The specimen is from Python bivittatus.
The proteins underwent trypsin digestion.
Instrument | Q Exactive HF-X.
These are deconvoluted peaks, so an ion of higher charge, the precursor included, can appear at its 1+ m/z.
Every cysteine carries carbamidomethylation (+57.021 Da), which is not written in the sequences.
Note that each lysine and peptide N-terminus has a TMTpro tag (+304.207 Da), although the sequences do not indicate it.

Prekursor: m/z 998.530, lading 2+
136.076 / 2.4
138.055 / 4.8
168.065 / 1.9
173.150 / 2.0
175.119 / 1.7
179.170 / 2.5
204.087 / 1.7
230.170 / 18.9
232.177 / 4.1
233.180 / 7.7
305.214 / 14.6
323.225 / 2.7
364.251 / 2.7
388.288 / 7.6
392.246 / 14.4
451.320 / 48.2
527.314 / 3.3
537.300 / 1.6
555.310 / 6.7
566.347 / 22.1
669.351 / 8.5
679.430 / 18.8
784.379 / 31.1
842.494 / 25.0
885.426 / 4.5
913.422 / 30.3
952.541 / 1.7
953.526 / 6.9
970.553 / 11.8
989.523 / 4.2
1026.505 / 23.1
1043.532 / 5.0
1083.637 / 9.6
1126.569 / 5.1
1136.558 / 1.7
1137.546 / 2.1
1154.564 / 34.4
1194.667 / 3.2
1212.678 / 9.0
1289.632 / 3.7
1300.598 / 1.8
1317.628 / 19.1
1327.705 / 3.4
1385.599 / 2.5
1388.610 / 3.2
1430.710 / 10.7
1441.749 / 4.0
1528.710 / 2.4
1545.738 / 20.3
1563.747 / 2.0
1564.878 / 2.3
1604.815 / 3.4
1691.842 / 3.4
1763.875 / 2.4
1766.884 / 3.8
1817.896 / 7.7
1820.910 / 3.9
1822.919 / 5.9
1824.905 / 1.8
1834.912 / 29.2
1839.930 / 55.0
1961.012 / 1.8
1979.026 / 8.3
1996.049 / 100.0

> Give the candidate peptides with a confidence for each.
SYNDELQYLDK, very high, 99%

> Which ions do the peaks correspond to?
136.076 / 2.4 [immonium Y]
138.055 / 4.8 [n/a]
168.065 / 1.9 [n/a]
173.150 / 2.0 [n/a]
175.119 / 1.7 [n/a]
179.170 / 2.5 [n/a]
204.087 / 1.7 [n/a]
230.170 / 18.9 [n/a]
232.177 / 4.1 [n/a]
233.180 / 7.7 [n/a]
305.214 / 14.6 [intact tag]
323.225 / 2.7 [n/a]
364.251 / 2.7 [a1]
388.288 / 7.6 [n/a]
392.246 / 14.4 [b1]
451.320 / 48.2 [y1]
527.314 / 3.3 [a2]
537.300 / 1.6 [b2-H2O]
555.310 / 6.7 [b2]
566.347 / 22.1 [y2]
669.351 / 8.5 [b3]
679.430 / 18.8 [y3]
784.379 / 31.1 [b4]
842.494 / 25.0 [y4]
885.426 / 4.5 [a5]
913.422 / 30.3 [b5]
952.541 / 1.7 [y5-H2O]
953.526 / 6.9 [y5-NH3]
970.553 / 11.8 [y5]
989.523 / 4.2 [p-H2O++]
1026.505 / 23.1 [b6]
1043.532 / 5.0 [n/a]
1083.637 / 9.6 [y6]
1126.569 / 5.1 [a7]
1136.558 / 1.7 [b7-H2O]
1137.546 / 2.1 [b7-NH3]
1154.564 / 34.4 [b7]
1194.667 / 3.2 [y7-H2O]
1212.678 / 9.0 [y7]
1289.632 / 3.7 [a8]
1300.598 / 1.8 [b8-NH3]
1317.628 / 19.1 [b8]
1327.705 / 3.4 [y8]
1385.599 / 2.5 [n/a]
1388.610 / 3.2 [n/a]
1430.710 / 10.7 [b9]
1441.749 / 4.0 [y9]
1528.710 / 2.4 [b10-NH3]
1545.738 / 20.3 [b10]
1563.747 / 2.0 [n/a]
1564.878 / 2.3 [n/a]
1604.815 / 3.4 [y10]
1691.842 / 3.4 [n/a]
1763.875 / 2.4 [n/a]
1766.884 / 3.8 [n/a]
1817.896 / 7.7 [n/a]
1820.910 / 3.9 [n/a]
1822.919 / 5.9 [n/a]
1824.905 / 1.8 [n/a]
1834.912 / 29.2 [n/a]
1839.930 / 55.0 [n/a]
1961.012 / 1.8 [n/a]
1979.026 / 8.3 [n/a]
1996.049 / 100.0 [p]

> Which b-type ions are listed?
b1, b2, b3, b4, b5, b6, b7, b8, b9 and b10.

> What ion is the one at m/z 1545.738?
m/z 1545.738 is b10: the first 10 residues (SYNDELQYLD), charge 1+.

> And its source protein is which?
RNA-splicing ligase RtcB homolog (RTCB, A0A9F2NQY0), residues 4 to 14.

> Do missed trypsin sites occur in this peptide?
Count: 0.